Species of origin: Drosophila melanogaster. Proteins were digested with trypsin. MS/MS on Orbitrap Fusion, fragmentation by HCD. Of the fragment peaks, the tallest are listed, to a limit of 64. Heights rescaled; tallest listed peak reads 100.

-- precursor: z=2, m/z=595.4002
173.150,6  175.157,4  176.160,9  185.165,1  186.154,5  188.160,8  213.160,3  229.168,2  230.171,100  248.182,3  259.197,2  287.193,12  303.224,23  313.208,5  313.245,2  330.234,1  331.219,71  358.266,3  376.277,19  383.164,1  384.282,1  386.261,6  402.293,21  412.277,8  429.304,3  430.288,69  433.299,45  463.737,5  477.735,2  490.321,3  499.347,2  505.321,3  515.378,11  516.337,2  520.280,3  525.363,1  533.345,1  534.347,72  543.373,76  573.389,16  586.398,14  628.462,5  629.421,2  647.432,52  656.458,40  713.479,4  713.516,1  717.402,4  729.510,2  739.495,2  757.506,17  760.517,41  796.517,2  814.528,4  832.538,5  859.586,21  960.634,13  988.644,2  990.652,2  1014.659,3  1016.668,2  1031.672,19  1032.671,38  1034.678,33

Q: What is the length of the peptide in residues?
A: 7 residues in total.

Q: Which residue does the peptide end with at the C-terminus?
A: K, that is, lysine.

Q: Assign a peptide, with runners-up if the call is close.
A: [TMT6plex]-TVLLTGK[TMT6plex] (99%)

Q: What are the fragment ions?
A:
376.277 y1
433.299 y2
534.347 y3
647.432 y4
760.517 y5
859.586 y6
331.219 b1
430.288 b2
543.373 b3
656.458 b4
757.506 b5
814.528 b6
358.266 y1-H2O
516.337 y3-H2O
629.421 y4-H2O
412.277 b2-H2O
525.363 b3-H2O
739.495 b5-H2O
796.517 b6-H2O
303.224 a1
402.293 a2
515.378 a3
628.462 a4
729.510 a5
586.398 parent-H2O^2+
185.165 internal VL-CO
213.160 internal VL
230.171 whole tag

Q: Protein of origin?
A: Pyrroline-5-carboxylate reductase (P5cr, Q6NP47), residues 286 to 292.

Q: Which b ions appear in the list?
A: b1, b2, b3, b4, b5 and b6.

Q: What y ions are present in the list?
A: y1, y2, y3, y4, y5 and y6.